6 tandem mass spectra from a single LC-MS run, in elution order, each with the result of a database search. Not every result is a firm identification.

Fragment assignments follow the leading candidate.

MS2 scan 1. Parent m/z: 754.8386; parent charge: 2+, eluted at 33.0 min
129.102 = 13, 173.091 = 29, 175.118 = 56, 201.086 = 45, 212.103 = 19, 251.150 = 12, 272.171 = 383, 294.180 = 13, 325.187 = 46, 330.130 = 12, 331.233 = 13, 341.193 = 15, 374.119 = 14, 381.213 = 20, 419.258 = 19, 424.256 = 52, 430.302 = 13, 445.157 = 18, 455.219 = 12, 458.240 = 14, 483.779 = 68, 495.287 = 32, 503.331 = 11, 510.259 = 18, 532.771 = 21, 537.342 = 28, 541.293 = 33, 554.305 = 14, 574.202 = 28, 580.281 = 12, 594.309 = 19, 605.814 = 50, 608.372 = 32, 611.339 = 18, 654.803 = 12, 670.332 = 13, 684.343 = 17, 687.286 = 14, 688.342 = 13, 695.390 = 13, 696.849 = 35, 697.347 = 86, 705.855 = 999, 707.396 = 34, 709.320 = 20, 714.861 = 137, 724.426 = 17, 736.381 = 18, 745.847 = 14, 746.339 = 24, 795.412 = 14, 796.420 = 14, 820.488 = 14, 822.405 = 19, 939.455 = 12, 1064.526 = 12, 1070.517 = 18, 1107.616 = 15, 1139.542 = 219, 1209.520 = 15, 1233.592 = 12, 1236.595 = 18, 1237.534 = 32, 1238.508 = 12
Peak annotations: none made
First choice: unassigned
Observed mass: 1507.663 Da

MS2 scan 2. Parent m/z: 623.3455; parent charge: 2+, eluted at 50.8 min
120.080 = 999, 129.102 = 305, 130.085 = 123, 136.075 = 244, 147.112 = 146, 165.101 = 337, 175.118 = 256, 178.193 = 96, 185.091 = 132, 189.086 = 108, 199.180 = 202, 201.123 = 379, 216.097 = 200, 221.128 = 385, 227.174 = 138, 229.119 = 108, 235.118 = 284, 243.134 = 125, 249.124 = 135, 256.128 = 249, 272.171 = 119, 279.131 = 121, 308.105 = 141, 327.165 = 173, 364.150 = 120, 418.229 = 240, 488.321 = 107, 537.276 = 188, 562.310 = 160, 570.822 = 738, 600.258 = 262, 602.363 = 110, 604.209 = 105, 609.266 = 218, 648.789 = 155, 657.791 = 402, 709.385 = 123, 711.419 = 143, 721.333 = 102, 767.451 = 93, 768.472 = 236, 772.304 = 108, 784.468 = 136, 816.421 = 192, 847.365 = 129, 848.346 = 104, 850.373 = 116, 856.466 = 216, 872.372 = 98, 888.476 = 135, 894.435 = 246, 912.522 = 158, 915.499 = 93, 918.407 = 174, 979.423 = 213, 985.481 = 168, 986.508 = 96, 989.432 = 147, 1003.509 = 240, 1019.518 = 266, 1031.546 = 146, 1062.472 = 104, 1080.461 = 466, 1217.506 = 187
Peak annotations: 147.112 -> y1, 418.229 -> y4, 709.385 -> y6, 1019.518 -> y8, 227.174 -> b2, 129.102 -> y1-H2O, 130.085 -> y1-NH3, 199.180 -> a2, 120.080 -> imm(F), 136.075 -> imm(Y)
First choice: LLYFYKPSSK [0.80]
Observed mass: 1244.676 Da

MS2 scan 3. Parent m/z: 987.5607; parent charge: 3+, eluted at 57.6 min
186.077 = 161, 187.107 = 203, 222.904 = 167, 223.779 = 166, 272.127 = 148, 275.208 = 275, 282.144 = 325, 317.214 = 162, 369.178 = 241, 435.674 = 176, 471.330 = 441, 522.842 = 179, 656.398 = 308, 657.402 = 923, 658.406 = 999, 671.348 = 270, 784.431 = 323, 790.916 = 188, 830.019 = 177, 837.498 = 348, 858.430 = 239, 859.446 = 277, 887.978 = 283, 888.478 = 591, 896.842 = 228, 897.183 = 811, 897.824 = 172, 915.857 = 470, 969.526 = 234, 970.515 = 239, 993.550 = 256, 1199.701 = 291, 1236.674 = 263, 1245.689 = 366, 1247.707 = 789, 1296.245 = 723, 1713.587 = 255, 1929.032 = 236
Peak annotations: none made
First choice: unassigned
Observed mass: 2959.660 Da

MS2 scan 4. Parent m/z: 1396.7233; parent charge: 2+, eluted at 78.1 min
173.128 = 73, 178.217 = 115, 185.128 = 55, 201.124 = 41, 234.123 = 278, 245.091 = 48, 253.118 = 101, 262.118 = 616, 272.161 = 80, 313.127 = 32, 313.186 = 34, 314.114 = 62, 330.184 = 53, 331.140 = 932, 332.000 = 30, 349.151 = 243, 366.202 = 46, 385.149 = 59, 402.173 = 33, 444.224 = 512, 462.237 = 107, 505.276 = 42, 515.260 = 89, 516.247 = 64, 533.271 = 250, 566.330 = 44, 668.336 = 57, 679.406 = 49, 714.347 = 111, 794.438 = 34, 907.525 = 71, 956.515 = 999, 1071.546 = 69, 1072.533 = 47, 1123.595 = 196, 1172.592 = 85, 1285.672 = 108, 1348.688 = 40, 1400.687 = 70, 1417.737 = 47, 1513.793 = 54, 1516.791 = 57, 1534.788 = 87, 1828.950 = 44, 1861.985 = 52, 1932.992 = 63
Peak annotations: none made
First choice: unidentified
Observed mass: 2791.432 Da

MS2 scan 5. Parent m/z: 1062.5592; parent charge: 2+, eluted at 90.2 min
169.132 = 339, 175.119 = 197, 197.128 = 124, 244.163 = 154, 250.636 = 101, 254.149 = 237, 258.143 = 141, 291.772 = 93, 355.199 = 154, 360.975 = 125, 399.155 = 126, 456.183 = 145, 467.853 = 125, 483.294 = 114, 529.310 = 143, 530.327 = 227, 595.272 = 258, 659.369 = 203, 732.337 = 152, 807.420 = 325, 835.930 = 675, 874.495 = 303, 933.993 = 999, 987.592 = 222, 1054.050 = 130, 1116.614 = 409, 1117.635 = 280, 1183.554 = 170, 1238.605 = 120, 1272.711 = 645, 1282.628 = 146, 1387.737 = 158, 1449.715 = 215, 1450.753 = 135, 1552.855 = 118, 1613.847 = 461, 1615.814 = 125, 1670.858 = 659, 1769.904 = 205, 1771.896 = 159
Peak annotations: none made
First choice: none found
Observed mass: 2123.104 Da

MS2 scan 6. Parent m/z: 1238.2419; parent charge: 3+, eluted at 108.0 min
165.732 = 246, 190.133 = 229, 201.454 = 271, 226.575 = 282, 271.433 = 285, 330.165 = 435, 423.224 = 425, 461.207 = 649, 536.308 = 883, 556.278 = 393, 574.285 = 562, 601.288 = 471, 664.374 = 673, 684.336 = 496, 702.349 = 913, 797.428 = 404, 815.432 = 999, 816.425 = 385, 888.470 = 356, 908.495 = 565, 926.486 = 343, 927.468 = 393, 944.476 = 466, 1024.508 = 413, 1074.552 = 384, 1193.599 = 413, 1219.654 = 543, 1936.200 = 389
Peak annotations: none made
First choice: no reliable match
Observed mass: 3711.704 Da

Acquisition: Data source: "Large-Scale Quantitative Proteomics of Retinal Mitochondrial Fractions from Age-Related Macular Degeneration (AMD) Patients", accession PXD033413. Species of origin: Homo sapiens. Conditions of this sample: material: retinal pigment epithelium, organelle-enriched fraction; clinical group: early AMD (Minnesota Grading System stage 2). The proteins were cleaved with trypsin. For these measurements the instrument was Orbitrap Fusion Lumos.